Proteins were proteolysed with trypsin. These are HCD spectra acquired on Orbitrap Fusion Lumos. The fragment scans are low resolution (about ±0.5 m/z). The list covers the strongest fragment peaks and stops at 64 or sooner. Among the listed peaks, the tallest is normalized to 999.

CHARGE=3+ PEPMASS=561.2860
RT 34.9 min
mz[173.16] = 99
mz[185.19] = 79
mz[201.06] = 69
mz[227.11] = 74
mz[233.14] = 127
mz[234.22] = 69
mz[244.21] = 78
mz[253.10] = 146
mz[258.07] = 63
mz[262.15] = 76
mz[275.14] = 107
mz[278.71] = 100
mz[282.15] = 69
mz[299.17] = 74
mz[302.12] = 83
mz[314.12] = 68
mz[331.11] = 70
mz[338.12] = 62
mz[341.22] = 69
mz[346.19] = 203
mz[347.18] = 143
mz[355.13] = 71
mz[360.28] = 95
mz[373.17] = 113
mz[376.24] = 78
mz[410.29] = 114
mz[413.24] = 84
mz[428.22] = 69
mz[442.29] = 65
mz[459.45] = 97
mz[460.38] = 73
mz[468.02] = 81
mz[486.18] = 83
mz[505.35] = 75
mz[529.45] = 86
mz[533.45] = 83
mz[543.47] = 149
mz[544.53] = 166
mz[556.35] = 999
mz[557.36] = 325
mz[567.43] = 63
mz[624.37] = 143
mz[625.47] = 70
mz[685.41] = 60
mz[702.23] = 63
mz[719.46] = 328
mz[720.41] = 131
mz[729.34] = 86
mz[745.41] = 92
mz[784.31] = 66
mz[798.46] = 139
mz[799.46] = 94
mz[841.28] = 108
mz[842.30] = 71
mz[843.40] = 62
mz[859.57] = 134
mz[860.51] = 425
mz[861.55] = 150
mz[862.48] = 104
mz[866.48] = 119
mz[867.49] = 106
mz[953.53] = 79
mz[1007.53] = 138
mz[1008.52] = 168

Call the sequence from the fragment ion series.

Neutral precursor mass: 1680.836 Da, from m/z 561.2860 at charge 3+.

In the y series, reading runs from the C-terminus and begins at water plus a proton (19.018):
y2 275.14: +256.12 = a mass that would fit K/Q + K/Q
y3 346.19: +71.05 = A
y5 556.35: +210.16 = a gap, perhaps L/I + P
y6 719.46: +163.11 = Y
y7 866.48: +147.02 = F
y8 953.53: +87.05 = S
Delta mass, final y ion to intact peptide (MH+): 728.31 = residues not identified by this step

Beginning at a proton (1.007), read the b ions from the N-terminus:
b2 173.16: +172.15 = a gap, perhaps A + T, or D + G
b3 302.12: +128.96 = E
b4 373.17: +71.05 = A
b5 486.18: +113.01 = L/I
b7 729.34: +243.16 = a gap, perhaps D + K/Q, or E + N, or G + W, or R + S

Putting the steps together: (172.15 Da)EAL(243.16 Da)SFY(210.16 Da)A(256.12 Da). This is not a full sequence. L = Leu or Ile.

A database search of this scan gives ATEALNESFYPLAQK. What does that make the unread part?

- AT: calculated 172.085, observed 172.15
- NE: calculated 243.086, observed 243.16
- PL: calculated 210.137, observed 210.16
- QK: calculated 256.154, observed 256.12
The peptide's calculated mass is 1680.836 Da.

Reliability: near certain
Fragment ions: y2 = 275.14 | y3 = 346.19 | y5 = 556.35 | y5²⁺ = 278.71 | y6 = 719.46 | y6²⁺ = 360.28 | y7 = 866.48 | y8 = 953.53 | b2 = 173.16 | b3 = 302.12 | b4 = 373.17 | b5 = 486.18 | b7 = 729.34 | y2-NH3 = 258.07 | y4-NH3 = 442.29 | b4-H2O = 355.13 | y5 13C = 557.36 | y6 13C = 720.41